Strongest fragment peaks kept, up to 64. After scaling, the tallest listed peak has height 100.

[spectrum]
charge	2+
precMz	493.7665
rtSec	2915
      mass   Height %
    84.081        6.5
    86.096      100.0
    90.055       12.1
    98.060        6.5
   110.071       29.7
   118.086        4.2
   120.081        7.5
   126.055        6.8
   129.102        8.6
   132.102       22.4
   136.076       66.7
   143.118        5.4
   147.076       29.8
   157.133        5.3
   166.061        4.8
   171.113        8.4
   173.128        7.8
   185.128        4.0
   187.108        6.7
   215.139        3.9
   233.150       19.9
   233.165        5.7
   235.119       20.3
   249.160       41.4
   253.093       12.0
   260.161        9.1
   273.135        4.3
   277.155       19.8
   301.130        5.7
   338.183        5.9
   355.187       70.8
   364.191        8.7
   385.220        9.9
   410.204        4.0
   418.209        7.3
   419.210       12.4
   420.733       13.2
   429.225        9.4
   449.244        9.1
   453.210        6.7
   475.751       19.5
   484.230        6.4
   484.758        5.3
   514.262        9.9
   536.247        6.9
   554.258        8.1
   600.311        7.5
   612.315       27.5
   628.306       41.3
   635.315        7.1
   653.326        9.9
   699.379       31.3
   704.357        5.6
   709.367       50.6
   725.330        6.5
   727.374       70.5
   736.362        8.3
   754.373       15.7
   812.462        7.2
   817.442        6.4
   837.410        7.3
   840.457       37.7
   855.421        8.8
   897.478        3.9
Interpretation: RIDENVLGA (prob. 0.99)
PTMs: none; Theoretical neutral mass: 985.5193 Da; Explained intensity: 52%; Backbone bonds with an ion: 6 of 8; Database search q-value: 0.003; From protein: Syntaxin-5 (STX5, Q13190); Position in protein: 303-311
Fragment matches: y1 at 90.055 | y2 at 147.076 | y3 at 260.161 | b3 at 385.220 | b4 at 514.262 | b5 at 628.306 | b6 at 727.374 | b6++ at 364.191 | b7 at 840.457 | b7++ at 420.733 | b8 at 897.478 | b8++ at 449.244 | b6-H2O at 709.367 | b6-H2O++ at 355.187 | a5 at 600.311 | a6 at 699.379 | a7 at 812.462 | p-H2O++ at 484.758 | internal LG-CO at 143.118 | internal LG at 171.113 | L/I immonium at 86.096
Probable co-eluting peptide: SLHDTVTTL (2+, m/z 493.76): y1 at 132.102 | y2 at 233.150 | b3 at 338.183 | b4 at 453.210 | b5 at 554.258 | b6 at 653.326 | b7 at 754.373 | b8 at 855.421

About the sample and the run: Source organism: Homo sapiens. Conditions of this sample: run type: fraction series; strain: SK-N-MC expressing HLA-A*02:01; material: cells; health: Ewing sarcoma; treatment: interferon gamma; dose: 100 IU/mL; time: 24 h; extract: HLA class I peptides (bb7.2 immunoprecipitation); fraction: 6. No protease was added before measurement. Note that the data were acquired on Orbitrap Fusion with HCD fragmentation.